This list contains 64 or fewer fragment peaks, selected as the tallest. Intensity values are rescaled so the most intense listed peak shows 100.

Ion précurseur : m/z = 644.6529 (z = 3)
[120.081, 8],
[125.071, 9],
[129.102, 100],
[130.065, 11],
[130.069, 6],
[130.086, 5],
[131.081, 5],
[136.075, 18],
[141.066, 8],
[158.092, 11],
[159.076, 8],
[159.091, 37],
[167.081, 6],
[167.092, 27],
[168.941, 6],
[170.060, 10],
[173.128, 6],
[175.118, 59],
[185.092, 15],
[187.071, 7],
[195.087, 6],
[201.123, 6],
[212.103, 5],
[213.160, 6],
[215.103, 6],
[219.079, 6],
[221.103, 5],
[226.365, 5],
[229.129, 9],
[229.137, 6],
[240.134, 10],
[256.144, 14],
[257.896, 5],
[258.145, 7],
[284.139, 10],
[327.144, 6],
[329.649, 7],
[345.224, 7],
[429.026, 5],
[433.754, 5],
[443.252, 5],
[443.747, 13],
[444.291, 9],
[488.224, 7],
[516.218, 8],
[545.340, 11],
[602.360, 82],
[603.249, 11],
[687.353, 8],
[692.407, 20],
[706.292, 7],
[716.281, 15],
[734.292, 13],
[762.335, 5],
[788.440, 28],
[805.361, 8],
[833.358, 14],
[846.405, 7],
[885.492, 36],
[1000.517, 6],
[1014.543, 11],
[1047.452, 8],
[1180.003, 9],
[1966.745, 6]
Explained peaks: 175.118 [y1 +R]; 345.224 [y3 +VA]; 444.291 [y4 +V]; 545.340 [y5 +T]; 602.360 [y6 +G]; 788.440 [y7 +W]; 885.492 [y8 +P]; 443.252 [y8²⁺]; 1000.517 [y9 +D]; 159.076 [b2 +AS]; 516.218 [b5 +YGH]; 603.249 [b6 +S]; 734.292 [b7 +M]; 833.358 [b8 +V]; 1047.452 [b10 +VD]; 158.092 [y1-NH3]; 229.129 [y2-NH3]; 141.066 [b2-H2O]; 716.281 [b7-H2O]; 131.081 [a2]; 488.224 [a5]; 706.292 [a7]; 805.361 [a8]; 167.092 [internal GH-CO]; 173.128 [internal TV-CO]; 195.087 [internal GH]; 201.123 [internal TV]; 215.103 [internal VD]; 219.079 [internal SM]; 240.134 [internal GTV-H2O]; 256.144 [internal PW-CO]; 258.145 [internal GTV]; 284.139 [internal PW]; 136.075 [immonium Y]; 159.091 [immonium W]
First choice: ASYGHSMVVDPWGTVVAR (confidence 0.99)
Formula: C86H130N24O25S | Error: +0.5 ppm | Explained intensity: 62% | Bonds covered: 13 of 17 | Protein: Deaminated glutathione amidase (NIT1, Q86X76) | Location: 267-284 | Measured neutral mass: 1930.937 Da | Order not fixed by the main ion series: A1-S2, Y3-H5, V16-A17

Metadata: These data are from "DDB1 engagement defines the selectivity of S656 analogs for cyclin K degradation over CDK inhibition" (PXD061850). Source species: Homo sapiens. The protease used was trypsin. Acquired on Q Exactive HF with HCD.